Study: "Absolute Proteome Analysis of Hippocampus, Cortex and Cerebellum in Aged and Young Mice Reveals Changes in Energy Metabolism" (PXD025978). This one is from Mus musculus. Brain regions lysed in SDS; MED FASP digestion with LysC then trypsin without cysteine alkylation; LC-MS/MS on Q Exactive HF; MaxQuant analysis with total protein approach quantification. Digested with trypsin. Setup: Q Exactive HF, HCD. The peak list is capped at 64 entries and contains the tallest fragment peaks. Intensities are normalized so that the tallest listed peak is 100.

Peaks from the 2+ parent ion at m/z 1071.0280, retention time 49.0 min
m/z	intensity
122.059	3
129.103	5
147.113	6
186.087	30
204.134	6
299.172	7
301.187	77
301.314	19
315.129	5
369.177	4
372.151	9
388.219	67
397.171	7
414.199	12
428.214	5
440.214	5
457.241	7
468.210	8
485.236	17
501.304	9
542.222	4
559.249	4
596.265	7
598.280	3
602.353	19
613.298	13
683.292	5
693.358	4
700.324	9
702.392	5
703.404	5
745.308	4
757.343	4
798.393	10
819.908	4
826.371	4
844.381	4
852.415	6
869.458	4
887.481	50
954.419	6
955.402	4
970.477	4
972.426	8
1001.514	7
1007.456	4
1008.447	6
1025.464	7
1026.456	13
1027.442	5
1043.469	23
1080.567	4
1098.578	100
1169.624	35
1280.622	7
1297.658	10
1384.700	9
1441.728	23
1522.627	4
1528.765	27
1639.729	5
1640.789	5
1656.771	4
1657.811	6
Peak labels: y1+ = 147.113; y2+ = 204.134; y3+ = 301.187; y4+ = 388.219; y5+ = 501.304; y6+ = 602.353; y7+ = 703.404; y9+ = 887.481; y10+ = 1001.514; y11+ = 1098.578; y12+ = 1169.624; y13+ = 1297.658; y14+ = 1384.700; y15+ = 1441.728; y16+ = 1528.765; b2+ = 186.087; b3+ = 299.172; b4+ = 414.199; b5+ = 485.236; b6+ = 613.298; b7+ = 700.324; b8+ = 757.343; b9+ = 844.381; b10+ = 972.426; b11+ = 1043.469; y1-H2O+ = 129.103; y11-H2O+ = 1080.567; y17-H2O++ = 819.908; b4-NH3+ = 397.171; b5-NH3+ = 468.210; b6-NH3+ = 596.265; b7-NH3+ = 683.292; b9-H2O+ = 826.371; b10-H2O+ = 954.419; b10-NH3+ = 955.402; b11-H2O+ = 1025.464; b11-NH3+ = 1026.456; a5+ = 457.241; internal DAQ = 315.129; internal IDAQ = 428.214; internal PNPSTT = 598.280
Possible sequences:
1) ANIDAQSGSQAPNPSTTISPGK - 99%
Modifications: none
Calculated monoisotopic mass: 2140.0396 Da
Error: +0.8 ppm
Matched intensity: 84%
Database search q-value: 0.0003
Protein: NAD-dependent protein deacetylase sirtuin-2 (Sirt2, Q8VDQ8)
Position in protein: 350-371
Observed mass: 2140.041 Da
Peptide ends: one end was not made by the enzyme
Order not fixed by the main ion series: A1-N2, P14-S15